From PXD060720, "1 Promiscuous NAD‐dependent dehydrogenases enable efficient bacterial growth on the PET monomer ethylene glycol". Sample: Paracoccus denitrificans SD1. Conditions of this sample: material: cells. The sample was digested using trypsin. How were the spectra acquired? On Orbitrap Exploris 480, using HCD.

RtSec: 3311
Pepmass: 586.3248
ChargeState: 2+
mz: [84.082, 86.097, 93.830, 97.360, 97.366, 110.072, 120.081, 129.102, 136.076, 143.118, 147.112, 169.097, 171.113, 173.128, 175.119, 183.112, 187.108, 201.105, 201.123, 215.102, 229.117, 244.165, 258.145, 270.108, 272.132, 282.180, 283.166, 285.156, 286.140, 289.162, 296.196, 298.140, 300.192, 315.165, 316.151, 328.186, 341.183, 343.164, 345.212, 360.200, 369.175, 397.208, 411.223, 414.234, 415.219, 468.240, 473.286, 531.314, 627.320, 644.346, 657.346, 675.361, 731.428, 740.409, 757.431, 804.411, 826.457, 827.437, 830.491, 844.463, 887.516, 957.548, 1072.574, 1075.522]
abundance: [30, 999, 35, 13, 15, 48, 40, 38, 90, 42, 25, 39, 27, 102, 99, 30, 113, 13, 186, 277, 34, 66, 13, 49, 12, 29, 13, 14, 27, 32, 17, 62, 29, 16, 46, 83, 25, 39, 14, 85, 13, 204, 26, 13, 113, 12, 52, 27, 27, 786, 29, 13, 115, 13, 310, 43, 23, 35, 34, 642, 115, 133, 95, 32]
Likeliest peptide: VDISIGNLANR
Certainty: secure
Mods: none; Calculated monoisotopic mass: 1170.6357 Da; Intensity explained: 80%; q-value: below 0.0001; Source protein: Uncharacterized protein (Pden_2078, A1B3S6)
Peak identities: 86.097 is L/I immonium, 143.118 is internal-IG-CO, 171.113 is internal-IG, 173.128 is internal-IS-CO, 175.119 is y1, 183.112 is internal-IS-H2O, 187.108 is a2, 201.123 is internal-IS, 215.102 is b2, 229.117 is internal-DI, 258.145 is internal-SIG, 285.156 is internal-IGN, 289.162 is y2, 298.140 is internal-DIS-H2O, 300.192 is a3, 316.151 is internal-DIS, 328.186 is b3, 360.200 is y3, 397.208 is b4-H2O, 415.219 is b4, 473.286 is y4, 627.320 is y6-NH3, 644.346 is y6, 740.409 is y7-NH3, 757.431 is y7, 826.457 is y8-H2O, 827.437 is y8-NH3, 844.463 is y8, 957.548 is y9, 1072.574 is y10